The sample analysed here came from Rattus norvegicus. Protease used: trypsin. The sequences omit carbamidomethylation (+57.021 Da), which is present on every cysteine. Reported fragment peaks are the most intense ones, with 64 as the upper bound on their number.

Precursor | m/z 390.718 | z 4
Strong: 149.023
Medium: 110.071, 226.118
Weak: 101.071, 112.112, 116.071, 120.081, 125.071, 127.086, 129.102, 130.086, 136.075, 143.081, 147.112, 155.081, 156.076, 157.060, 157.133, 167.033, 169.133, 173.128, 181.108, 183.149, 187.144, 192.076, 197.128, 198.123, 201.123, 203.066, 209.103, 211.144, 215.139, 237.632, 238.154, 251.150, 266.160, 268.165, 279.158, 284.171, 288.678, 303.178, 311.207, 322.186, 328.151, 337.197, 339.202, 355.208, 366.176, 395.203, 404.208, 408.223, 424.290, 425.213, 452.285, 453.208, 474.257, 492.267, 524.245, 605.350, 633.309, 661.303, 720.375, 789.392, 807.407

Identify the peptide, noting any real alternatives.
LPGALSTLSDLHAHK, probability 99%

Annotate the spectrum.
imm H = 110.071, y1-H2O = 129.102, y1-NH3 = 130.086, y1 = 147.112, a2 = 183.149, b2 = 211.144, internal PGA = 226.118, y2-H2O = 266.160, b3 = 268.165, y2 = 284.171, y5 2+ = 303.178, a4 = 311.207, internal LHA = 322.186, y3-H2O = 337.197, b4 = 339.202, y3 = 355.208, internal DLH = 366.176, y7-H2O 2+ = 395.203, y7 2+ = 404.208, a5 = 424.290, b5 = 452.285, internal SDLH = 453.208, y4-H2O = 474.257, y4 = 492.267, y5 = 605.350, y6 = 720.375, y7-H2O = 789.392, y7 = 807.407

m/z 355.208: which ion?
The peak at m/z 355.208 comes from y3, that is, the last 3 residues (AHK), charge 1+.

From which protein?
Hemoglobin subunit alpha-1/2 (Hba1, P01946), residues 77 to 91 (shared; other genes: 4).

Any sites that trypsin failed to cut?
No.

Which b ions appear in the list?
b2, b3, b4 and b5.